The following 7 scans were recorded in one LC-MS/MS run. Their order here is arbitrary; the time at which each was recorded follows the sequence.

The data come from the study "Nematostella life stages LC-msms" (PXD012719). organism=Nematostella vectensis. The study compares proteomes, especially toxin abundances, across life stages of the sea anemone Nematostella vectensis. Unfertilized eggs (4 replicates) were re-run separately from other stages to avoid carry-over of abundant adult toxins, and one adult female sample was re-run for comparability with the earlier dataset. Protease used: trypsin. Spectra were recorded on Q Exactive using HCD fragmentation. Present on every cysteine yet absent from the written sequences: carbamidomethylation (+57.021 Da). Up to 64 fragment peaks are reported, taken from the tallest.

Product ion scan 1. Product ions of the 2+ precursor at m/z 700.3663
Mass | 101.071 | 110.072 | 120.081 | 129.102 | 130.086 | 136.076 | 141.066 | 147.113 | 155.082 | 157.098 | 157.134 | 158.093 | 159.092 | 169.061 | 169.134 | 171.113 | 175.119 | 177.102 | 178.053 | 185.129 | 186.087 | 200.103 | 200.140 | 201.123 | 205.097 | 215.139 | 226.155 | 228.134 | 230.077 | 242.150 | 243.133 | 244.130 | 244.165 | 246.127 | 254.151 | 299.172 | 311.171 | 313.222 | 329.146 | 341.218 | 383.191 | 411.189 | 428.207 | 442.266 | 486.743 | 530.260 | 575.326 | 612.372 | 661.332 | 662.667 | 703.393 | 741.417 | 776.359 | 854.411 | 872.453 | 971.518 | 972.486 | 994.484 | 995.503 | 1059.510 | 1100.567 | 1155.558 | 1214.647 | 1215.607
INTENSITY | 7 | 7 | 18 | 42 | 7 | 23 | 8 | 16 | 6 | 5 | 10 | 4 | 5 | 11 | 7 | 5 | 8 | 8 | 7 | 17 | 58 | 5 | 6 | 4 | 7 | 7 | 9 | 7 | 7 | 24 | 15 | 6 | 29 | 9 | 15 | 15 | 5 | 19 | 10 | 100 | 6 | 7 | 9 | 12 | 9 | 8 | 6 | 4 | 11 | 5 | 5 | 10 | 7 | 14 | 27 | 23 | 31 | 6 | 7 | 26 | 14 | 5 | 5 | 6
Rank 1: LAGVSPVDGSWSPK
Confidence in the match: near certain, 99%
Fragment ions: y1 +K at 147.11, y2 +P at 244.17, y6 at 661.33, y7 +D at 776.36, y9 +PV at 972.49, y9^2 at 486.74, y10 +S at 1059.51, y10^2 at 530.26, y12 +GV at 1215.61, b2 +LA at 185.13, b3 +G at 242.15, b4 +V at 341.22, y1-H2O at 129.10, y1-NH3 at 130.09, y2-H2O at 226.16, a2 at 157.13, a4 at 313.22, int AGV at 228.13, int GVS at 244.13, Imm-W at 159.09
Eluted at 78.8 min

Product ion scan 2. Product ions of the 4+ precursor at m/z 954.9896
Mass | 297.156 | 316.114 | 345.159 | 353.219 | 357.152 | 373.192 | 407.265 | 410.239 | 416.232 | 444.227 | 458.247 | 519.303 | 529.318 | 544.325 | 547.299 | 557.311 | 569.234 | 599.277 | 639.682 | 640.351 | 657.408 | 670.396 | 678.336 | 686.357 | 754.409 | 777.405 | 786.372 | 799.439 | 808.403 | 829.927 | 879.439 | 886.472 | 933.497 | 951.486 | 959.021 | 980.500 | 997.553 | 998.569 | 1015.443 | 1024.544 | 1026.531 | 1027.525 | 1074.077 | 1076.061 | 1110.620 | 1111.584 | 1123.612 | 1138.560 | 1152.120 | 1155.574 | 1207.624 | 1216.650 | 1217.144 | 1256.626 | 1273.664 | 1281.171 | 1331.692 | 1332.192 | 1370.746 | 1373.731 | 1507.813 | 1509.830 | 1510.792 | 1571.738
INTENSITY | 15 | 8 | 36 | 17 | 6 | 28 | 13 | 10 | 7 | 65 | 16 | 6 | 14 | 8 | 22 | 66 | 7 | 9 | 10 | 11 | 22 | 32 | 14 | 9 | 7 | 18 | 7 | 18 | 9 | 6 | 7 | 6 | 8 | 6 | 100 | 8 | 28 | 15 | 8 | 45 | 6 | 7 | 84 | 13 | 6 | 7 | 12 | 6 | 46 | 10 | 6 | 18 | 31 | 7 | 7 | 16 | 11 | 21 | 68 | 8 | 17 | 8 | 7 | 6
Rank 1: VICAILENNQTEEGVVMPQALHPYLPQDLHFLK
Confidence in the match: near certain, 99%
Fragment ions: y3 +FLK at 407.27, y4 +H at 544.33, y5 +L at 657.41, y8 +PQD at 997.55, y9 +L at 1110.62, y11 +PY at 1370.75, y12 +H at 1507.81, y12^2 at 754.41, y16^2 at 959.02, y16^3 at 639.68, y17^2 +M at 1024.54, y18^2 +V at 1074.08, y19^2 +V at 1123.61, y20^2 +G at 1152.12, y21^2 +E at 1216.65, y22^2 +E at 1281.17, y23^2 +T at 1331.69, b3 +VIC at 373.19, b4 +A at 444.23, b5 +I at 557.31, b6 +L at 670.40, b7 +E at 799.44, b9 +NN at 1027.53, b10 +Q at 1155.57, b11 +T at 1256.63, b14 +EEG at 1571.74, y9-NH3^2 at 547.30, y21-H2O^2 at 1207.62, b10-NH3 at 1138.56, a4 at 416.23, a5 at 529.32, int PQA at 297.16, int EEG at 316.11, int ICA at 345.16, int NNQ at 357.15, int PQAL at 410.24, y21^2+i at 1217.14, y23^2+i at 1332.19
Eluted at 122.3 min

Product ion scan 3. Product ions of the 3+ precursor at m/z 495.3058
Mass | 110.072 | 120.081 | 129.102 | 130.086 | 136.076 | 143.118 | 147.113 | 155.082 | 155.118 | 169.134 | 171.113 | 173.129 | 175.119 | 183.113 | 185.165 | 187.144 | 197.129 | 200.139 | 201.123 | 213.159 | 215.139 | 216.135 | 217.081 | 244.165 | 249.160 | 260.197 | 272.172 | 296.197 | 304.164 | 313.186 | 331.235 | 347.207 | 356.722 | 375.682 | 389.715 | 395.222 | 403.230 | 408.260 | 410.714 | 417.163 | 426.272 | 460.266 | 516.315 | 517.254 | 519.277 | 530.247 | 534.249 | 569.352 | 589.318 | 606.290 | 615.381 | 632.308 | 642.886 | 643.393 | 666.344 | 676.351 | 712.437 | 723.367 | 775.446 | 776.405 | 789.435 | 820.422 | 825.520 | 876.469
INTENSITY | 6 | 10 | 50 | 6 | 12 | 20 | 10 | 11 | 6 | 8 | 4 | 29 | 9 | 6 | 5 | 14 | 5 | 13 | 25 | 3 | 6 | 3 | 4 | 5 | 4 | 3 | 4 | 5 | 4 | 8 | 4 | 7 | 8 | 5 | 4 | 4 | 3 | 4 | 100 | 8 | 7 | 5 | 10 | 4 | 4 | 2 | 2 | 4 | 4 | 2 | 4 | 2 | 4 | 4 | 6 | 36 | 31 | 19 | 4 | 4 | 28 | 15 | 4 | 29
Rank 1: AKFPSKIPVIVER
Confidence in the match: near certain, 99%
Fragment ions: y1 +R at 175.12, y2 +E at 304.16, y3 +V at 403.23, y4 +I at 516.32, y5 +V at 615.38, y6 +P at 712.44, y6^2 at 356.72, y7 +I at 825.52, y10^2 +PSK at 569.35, y11^2 +F at 642.89, b2 +AK at 200.14, b3 +F at 347.21, b2-NH3 at 183.11, Imm-F at 120.08, y11^2+i at 643.39
Eluted at 63.7 min

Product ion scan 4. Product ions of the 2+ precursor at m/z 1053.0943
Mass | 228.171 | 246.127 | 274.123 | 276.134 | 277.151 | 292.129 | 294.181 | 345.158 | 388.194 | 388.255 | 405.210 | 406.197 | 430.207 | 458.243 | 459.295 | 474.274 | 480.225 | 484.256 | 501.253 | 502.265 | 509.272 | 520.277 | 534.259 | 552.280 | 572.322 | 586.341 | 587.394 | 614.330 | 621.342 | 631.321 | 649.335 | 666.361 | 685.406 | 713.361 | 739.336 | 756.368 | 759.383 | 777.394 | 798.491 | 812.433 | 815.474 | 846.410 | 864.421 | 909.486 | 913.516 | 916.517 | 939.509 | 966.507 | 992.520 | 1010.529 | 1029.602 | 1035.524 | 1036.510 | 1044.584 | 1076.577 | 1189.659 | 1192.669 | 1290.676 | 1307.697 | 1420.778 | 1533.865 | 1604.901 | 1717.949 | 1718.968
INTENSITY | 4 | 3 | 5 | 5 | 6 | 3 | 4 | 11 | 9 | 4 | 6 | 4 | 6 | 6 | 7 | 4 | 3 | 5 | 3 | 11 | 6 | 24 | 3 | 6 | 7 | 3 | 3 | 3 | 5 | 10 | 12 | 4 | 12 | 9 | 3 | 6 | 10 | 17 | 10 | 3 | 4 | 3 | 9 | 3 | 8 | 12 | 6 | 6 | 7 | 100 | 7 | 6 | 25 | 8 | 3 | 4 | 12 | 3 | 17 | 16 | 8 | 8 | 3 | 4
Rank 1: VKCLALLDYLTNNKAQLK
Confidence in the match: near certain, 99%
Fragment ions: y3 +QLK at 388.26, y4 +A at 459.30, y7 +NNK at 815.47, y8 +T at 916.52, y9 +L at 1029.60, y10 +Y at 1192.67, y11 +D at 1307.70, y12 +L at 1420.78, y13 +L at 1533.87, y14 +A at 1604.90, y16^2 +CL at 939.51, b2 +VK at 228.17, b5 +CLA at 572.32, b6 +L at 685.41, b7 +L at 798.49, b8 +D at 913.52, b9 +Y at 1076.58, b10 +L at 1189.66, y11-NH3 at 1290.68, b4-NH3 at 484.26, precursor-NH3^2 at 1044.58, int CLA at 345.16, int CLAL at 458.24
Eluted at 94.3 min

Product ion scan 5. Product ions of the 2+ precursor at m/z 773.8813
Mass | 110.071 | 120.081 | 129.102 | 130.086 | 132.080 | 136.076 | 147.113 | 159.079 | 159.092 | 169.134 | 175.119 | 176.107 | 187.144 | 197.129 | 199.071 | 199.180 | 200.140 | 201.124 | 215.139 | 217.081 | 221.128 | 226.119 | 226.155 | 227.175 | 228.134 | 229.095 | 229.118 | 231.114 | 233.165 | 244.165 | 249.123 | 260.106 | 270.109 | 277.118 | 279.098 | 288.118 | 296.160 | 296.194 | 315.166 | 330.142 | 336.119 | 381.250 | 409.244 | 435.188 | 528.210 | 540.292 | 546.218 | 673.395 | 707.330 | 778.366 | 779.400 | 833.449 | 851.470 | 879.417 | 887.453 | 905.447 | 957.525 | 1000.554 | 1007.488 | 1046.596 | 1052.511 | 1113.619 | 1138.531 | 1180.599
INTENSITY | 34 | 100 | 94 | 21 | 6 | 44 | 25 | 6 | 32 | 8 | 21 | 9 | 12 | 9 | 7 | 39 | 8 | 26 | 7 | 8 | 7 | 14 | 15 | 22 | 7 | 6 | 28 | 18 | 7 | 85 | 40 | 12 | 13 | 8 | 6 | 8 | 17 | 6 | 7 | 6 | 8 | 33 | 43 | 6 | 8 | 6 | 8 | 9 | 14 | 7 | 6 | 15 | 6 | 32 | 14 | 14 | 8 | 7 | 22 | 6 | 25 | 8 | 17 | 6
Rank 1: (-17.03)-QLALMQTAFNSDPK
Confidence in the match: near certain, 99%
Fragment ions: y1 +K at 147.11, y2 +P at 244.17, y6 at 707.33, y7 +A at 778.37, y8 +T at 879.42, y9 +Q at 1007.49, y10 +M at 1138.53, b3 +(-17.03)-QLA at 296.16, b4 +L at 409.24, b5 +M at 540.29, y1-H2O at 129.10, y1-NH3 at 130.09, y2-H2O at 226.16, a2 at 197.13, a4 at 381.25, Imm-F at 120.08
Eluted at 129.0 min

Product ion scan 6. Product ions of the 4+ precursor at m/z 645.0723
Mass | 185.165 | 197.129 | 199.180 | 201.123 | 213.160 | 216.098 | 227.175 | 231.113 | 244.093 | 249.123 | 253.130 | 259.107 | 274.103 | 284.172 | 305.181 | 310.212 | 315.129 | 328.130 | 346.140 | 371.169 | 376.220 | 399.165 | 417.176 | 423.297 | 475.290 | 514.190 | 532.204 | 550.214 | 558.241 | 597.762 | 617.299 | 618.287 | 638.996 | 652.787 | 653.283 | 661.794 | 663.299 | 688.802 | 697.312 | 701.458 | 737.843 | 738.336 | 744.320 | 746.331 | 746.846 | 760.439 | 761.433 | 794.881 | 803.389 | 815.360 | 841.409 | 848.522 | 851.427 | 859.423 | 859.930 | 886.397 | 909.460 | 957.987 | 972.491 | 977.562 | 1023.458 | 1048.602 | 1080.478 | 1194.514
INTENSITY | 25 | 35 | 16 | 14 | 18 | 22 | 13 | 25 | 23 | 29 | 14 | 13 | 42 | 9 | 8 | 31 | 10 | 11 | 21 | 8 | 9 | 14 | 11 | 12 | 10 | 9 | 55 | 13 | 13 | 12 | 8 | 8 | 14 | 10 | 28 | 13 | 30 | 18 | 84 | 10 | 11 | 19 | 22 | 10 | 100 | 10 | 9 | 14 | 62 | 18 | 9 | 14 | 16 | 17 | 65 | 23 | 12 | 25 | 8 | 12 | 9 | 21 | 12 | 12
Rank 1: EFSADIPVLIVAQNGHAAWCNHK
Confidence in the match: near certain, 99%
Fragment ions: y2 +HK at 284.17, y4 +CN at 558.24, y5 +W at 744.32, y6 +A at 815.36, y7 +A at 886.40, y8 +H at 1023.46, y9 +G at 1080.48, y10 +N at 1194.51, y10^2 at 597.76, y11^2 +Q at 661.79, y12^2 +A at 697.31, y13^2 +V at 746.85, y14^2 +I at 803.39, y15^2 +L at 859.93, y16^2 +V at 909.46, y17^2 +P at 957.99, y17^3 at 639.00, b5 at 550.21, b6 +I at 663.30, b8 +PV at 859.42, y11-NH3^2 at 653.28, y12-NH3^2 at 688.80, y13-NH3^2 at 738.34, y14-NH3^2 at 794.88, b2-H2O at 259.11, b3-H2O at 346.14, b4-H2O at 417.18, b5-H2O at 532.20, b8-H2O at 841.41, a2 at 249.12, int VL-CO at 185.17, int PV at 197.13, int LI-CO at 199.18, int VL at 213.16, int LI at 227.18, int SAD at 274.10, int IPV at 310.21, int AQNG at 371.17, int IPVL at 423.30
Eluted at 105.1 min

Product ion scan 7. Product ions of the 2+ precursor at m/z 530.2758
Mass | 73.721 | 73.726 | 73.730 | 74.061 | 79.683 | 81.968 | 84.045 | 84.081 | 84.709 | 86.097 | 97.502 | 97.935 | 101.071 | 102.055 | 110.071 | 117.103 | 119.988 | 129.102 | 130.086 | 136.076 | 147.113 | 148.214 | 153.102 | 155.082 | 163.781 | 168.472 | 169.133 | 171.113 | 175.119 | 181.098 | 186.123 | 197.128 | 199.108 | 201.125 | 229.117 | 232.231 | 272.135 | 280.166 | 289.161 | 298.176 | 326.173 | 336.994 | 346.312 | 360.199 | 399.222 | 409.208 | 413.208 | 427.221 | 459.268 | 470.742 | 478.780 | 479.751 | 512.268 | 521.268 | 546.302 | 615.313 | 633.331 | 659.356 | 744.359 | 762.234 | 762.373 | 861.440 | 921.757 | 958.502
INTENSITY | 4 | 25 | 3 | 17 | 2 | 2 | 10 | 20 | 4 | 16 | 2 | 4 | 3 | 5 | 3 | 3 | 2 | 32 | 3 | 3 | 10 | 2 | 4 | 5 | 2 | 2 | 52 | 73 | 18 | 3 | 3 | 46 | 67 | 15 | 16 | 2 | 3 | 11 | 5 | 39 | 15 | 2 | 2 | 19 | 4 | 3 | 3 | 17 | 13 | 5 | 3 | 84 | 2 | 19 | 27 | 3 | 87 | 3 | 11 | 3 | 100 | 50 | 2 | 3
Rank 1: TPVESSVANR
Confidence in the match: near certain, 99%
Fragment ions: y1 +R at 175.12, y2 +N at 289.16, y3 +A at 360.20, y4 +V at 459.27, y5 +S at 546.30, y6 +S at 633.33, y7 +E at 762.37, y8 +V at 861.44, y9 +P at 958.50, y9^2 at 479.75, b2 +TP at 199.11, b3 +V at 298.18, b4 +E at 427.22, y2-NH3 at 272.14, y7-H2O at 744.36, y9-H2O^2 at 470.74, b2-H2O at 181.10, b3-H2O at 280.17, b4-H2O at 409.21, a1 at 74.06, a2 at 171.11, a4 at 399.22, precursor-H2O^2 at 521.27, int PV-CO at 169.13, int PV at 197.13, int VE-CO at 201.13, int VE at 229.12, int PVE at 326.17, Imm-E-H2O at 84.05, Imm-E at 102.06
Eluted at 47.3 min